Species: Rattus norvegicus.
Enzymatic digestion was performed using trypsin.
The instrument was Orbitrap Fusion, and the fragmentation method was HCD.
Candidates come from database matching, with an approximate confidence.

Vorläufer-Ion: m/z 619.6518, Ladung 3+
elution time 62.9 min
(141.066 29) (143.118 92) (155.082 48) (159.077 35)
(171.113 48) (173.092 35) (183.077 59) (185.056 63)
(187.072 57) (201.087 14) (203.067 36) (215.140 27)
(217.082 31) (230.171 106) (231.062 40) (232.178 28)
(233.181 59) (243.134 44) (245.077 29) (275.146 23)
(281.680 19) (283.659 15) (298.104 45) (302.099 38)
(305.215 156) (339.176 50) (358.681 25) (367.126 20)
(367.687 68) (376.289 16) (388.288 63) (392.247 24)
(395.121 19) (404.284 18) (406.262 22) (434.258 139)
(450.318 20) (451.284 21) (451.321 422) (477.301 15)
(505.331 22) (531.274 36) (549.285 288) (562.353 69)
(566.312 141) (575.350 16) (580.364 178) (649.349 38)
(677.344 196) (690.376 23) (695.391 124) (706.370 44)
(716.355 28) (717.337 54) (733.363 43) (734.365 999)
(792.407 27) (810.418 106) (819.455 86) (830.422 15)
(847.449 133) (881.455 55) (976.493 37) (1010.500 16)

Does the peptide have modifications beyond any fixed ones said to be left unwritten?
Yes. What should be reported: a TMTpro tag on the N-terminus and a TMTpro tag on K11.

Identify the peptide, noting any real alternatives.
(tmtpro)-EDQGLEADDEK(tmtpro), 99%

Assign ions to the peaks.
internal GL-CO (143.118); internal AD-CO (159.077); internal GL (171.113); internal EA-CO (173.092); internal EA-H2O (183.077); internal AD (187.072); internal EA (201.087); internal DD-CO (203.067); internal LE-CO (215.140); internal DE-CO (217.082); internal DD (231.062); internal LE (243.134); internal DE (245.077); y2-H2O^2 (281.680); internal ADD (302.099); tag ion (305.215); a1 (406.262); b1 (434.258); y1 (451.321); b2-H2O (531.274); b2 (549.285); y2-H2O (562.353); y2 (580.364); a3 (649.349); b3 (677.344); y3 (695.391); a4 (706.370); b4-H2O (716.355); b4-NH3 (717.337); b4 (734.365); y4-H2O (792.407); y4 (810.418); a5 (819.455); b5-NH3 (830.422); b5 (847.449); y5 (881.455); b6 (976.493); y6 (1010.500)

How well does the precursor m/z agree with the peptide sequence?
The calculated m/z equals 619.6505; accordingly, the error equals +2.1 ppm.

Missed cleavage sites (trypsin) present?
It has none.